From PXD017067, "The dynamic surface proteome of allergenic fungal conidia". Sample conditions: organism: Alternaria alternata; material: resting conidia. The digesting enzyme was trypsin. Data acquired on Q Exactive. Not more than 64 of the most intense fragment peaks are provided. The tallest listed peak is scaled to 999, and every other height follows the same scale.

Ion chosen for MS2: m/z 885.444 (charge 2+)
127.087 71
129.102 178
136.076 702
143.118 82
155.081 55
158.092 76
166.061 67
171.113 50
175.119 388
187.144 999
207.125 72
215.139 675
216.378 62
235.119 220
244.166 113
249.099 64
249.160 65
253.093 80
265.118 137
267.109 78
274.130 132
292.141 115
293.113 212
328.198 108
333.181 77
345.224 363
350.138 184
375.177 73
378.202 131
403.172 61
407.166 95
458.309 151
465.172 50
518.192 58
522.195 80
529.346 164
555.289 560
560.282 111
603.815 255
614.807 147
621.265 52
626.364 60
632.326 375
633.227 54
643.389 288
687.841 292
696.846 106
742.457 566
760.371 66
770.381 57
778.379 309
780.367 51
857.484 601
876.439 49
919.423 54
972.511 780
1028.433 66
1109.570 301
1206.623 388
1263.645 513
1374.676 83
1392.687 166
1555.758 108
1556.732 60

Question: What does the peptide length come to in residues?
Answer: 16 residues long.

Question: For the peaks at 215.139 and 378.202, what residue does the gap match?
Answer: Subtraction gives 163.063, which matches the residue mass of tyrosine (Y) (163.063).

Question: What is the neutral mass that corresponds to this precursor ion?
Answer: Mass (neutral) 1768.873 Da, computed as (m/z − 1.00728) × 2.

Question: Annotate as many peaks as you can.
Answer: 175.119 -> y1 | 345.224 -> y3 | 458.309 -> y4 | 529.346 -> y5 | 643.389 -> y6 | 742.457 -> y7 | 857.484 -> y8 | 972.511 -> y9 | 1109.570 -> y10 | 555.289 -> y10++ | 1206.623 -> y11 | 603.815 -> y11++ | 1263.645 -> y12 | 632.326 -> y12++ | 1392.687 -> y13 | 696.846 -> y13++ | 1555.758 -> y14 | 778.379 -> y14++ | 215.139 -> b2 | 378.202 -> b3 | 1028.433 -> b9 | 158.092 -> y1-NH3 | 328.198 -> y3-NH3 | 626.364 -> y6-NH3 | 1374.676 -> y13-H2O | 687.841 -> y13-H2O++ | 780.367 -> b7-H2O | 187.144 -> a2 | 876.439 -> precursor-H2O++ | 127.087 -> internal-GP-CO | 143.118 -> internal-IG-CO | 155.081 -> internal-GP | 171.113 -> internal-IG | 207.125 -> internal-PH-CO | 235.119 -> internal-PH | 253.093 -> internal-HD | 265.118 -> internal-YE-CO | 292.141 -> internal-GPH | 293.113 -> internal-YE | 407.166 -> internal-GPHD | 465.172 -> internal-PHDD | 136.076 -> imm(Y)

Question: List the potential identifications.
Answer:
1. TLYEGPHDDVNAIGIR (confidence 0.99)

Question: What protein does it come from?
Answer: Elongation factor 2 (AA0117_g10212, A0A177DKK1, Alternaria alternata), residues 355 to 370.

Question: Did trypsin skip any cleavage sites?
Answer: No site was missed.